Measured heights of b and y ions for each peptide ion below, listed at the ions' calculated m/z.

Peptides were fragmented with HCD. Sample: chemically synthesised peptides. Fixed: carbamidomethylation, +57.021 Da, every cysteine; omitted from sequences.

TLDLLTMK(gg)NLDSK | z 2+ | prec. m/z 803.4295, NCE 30
147.113 7 y1
215.139 27 b2
234.145 21 y2
330.166 87 b3
349.172 12 y3
443.250 37 b4
462.256 6 y4
475.242 3 y7(2+)
525.766 3 y8(2+)
556.334 7 b5
576.299 18 y5
582.308 6 y9(2+)
638.850 5 y10(2+)
657.382 5 b6
696.364 11 y11(2+)
752.906 3 y12(2+)
788.422 2 b7
818.437 27 y6
949.477 35 y7
1030.560 2 b8
1050.525 100 y8
1163.609 46 y9
1276.693 11 y10
1372.714 3 b11
1391.720 22 y11

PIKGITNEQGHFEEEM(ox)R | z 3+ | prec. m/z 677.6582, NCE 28
175.119 6 y1
211.144 38 b2
322.154 15 y2
339.239 12 b3
396.261 7 b4
451.197 6 y3
491.272 2 b9(2+)
497.208 11 y7(2+)
509.345 8 b5
525.719 5 y8(2+)
580.240 9 y4
588.312 10 b11(2+)
589.748 6 y9(2+)
610.392 3 b6
654.270 3 y10(2+)
661.846 5 b12(2+)
709.282 16 y5
711.291 9 y11(2+)
724.435 2 b7
726.367 4 b13(2+)
761.815 35 y12(2+)
790.889 3 b14(2+)
818.357 15 y13(2+)
846.868 96 y14(2+)
853.478 3 b8
855.410 10 b15(2+)
856.351 26 y6
910.915 100 y15(2+)
967.457 12 y16(2+)
981.536 2 b9
993.409 6 y7
1038.558 5 b10
1050.431 10 y8
1178.490 4 y9
1307.532 2 y10

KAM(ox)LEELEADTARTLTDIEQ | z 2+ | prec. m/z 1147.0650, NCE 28
147.076 17 y1
589.301 17 b5
718.362 17 y6
831.428 17 b7
895.454 17 b16(2+)
952.967 75 b17(2+)
960.471 17 b8
975.511 8 y8
1009.509 58 b18(2+)
1074.031 100 b19(2+)
1083.018 8 y19(2+)
1333.659 17 y12
1462.702 8 y13

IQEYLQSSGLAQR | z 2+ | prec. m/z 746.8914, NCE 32
175.119 15 y1
242.150 89 b2
303.178 8 y2
371.193 54 b3
374.215 16 y3
487.299 4 y4
534.256 17 b4
544.320 23 y5
631.352 29 y6
647.340 5 b5
690.349 1 y12(2+)
718.384 85 y7
846.443 93 y8
959.527 73 y9
1122.590 61 y10
1251.633 100 y11
1379.691 3 y12

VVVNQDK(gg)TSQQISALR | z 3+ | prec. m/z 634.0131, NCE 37
175.119 39 y1
199.144 85 b2
288.203 11 y2
359.240 23 y3
446.272 100 y4
559.356 60 y5
687.415 65 y6
815.473 37 y7
902.505 65 y8
1003.553 92 y9
1245.691 17 y10
1360.718 18 y11

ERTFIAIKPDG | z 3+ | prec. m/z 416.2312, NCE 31
191.066 1 y2
265.153 2 y5(2+)
286.151 6 b2
288.119 82 y3
300.671 1 y6(2+)
387.199 19 b3
416.214 68 y4
529.298 15 y5
534.267 100 b4
600.335 25 y6
647.351 20 b5
718.388 5 b6